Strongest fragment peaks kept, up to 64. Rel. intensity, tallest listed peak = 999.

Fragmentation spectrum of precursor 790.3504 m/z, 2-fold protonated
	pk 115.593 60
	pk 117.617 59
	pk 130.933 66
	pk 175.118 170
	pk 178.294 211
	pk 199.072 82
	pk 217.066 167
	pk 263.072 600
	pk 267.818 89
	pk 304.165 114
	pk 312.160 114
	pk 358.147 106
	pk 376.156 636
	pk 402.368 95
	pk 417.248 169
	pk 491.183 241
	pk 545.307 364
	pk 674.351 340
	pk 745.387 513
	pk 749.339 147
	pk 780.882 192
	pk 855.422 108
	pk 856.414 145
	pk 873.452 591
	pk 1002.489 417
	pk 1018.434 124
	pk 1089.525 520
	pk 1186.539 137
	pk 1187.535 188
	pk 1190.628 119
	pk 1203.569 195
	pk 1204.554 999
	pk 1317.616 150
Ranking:
1) M[Oxidation]DLN[Deamidated]SEQAEQLER (secure)
Calculated monoisotopic mass: 1578.6832 Da; Precursor mass error: +1.9 ppm; Explained intensity: 78%; Backbone bonds with an ion: 11 of 12; Protein match: Protein FAM98B (FAM98B, Q52LJ0); Species: Homo sapiens; Order not shown by the fragments: M1-D2
Peaks accounted for: y1 (175.118) | b2-CH4SO (199.072) | b2 (263.072) | y2 (304.165) | b3-CH4SO (312.160) | b3-H2O (358.147) | b3 (376.156) | y3 (417.248) | b4 (491.183) | y4 (545.307) | y5 (674.351) | y6 (745.387) | y7-NH3 (856.414) | y7 (873.452) | y8 (1002.489) | y9 (1089.525) | y10-H2O (1186.539) | y10-NH3 (1187.535) | y10 (1204.554)

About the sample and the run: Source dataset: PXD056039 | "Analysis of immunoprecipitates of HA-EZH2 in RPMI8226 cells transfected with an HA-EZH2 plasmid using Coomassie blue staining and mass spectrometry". Organism: Homo sapiens. Sample details: strain: RPMI8226; material: myeloma cell line immunoprecipitate; genotype: transfected with HA-EZH2 plasmid; treatment: anti-HA immunoprecipitation (bait HA-EZH2); extract: anti-HA immunoprecipitate, SDS-PAGE gel band, trypsin digest. Enzyme used for proteolysis: trypsin. Instrument and fragmentation method: LTQ Orbitrap, HCD.